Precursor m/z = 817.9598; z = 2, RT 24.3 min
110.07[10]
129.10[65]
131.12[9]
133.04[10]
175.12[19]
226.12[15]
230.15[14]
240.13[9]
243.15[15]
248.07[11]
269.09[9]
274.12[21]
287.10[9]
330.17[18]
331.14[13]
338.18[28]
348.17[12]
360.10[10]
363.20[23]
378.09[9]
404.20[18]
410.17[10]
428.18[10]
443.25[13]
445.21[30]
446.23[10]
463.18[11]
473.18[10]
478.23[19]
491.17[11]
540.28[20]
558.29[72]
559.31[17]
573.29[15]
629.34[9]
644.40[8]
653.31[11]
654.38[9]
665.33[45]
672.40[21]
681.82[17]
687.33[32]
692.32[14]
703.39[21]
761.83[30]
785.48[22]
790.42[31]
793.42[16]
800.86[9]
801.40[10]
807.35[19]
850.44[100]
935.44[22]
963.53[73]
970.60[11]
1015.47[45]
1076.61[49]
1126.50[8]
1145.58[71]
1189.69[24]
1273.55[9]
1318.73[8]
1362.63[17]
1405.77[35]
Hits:
1) TKSELLLGKPTEYR (99%)
Modified residues: none | Precursor mass error: +0.7 ppm | Matched intensity: 40% | Cleavages seen: 10 of 13 | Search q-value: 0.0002 | Measured neutral mass: 1633.905 Da
Peak assignments:
175.12,y_1+
230.15,b_2+
330.17,internal-SEL
338.18,y_2+
443.25,internal-SELL
446.23,b_4+
559.31,b_5+
644.40,a_6+
654.38,b_6-H2O+
665.33,y_5+
672.40,b_6+
703.39,y_12++
785.48,b_7+
793.42,y_6+
850.44,y_7+
963.53,y_8+
970.60,b_9+
1076.61,y_9+
1189.69,y_10+
1318.73,y_11+
1405.77,y_12+

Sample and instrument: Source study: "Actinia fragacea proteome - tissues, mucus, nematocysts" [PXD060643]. The sample originates from Actinia fragacea. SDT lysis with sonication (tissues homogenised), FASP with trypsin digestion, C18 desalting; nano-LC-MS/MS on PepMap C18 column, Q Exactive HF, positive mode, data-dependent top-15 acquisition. Enzyme used for proteolysis: trypsin. Note that the data were acquired on Q Exactive HF with HCD fragmentation.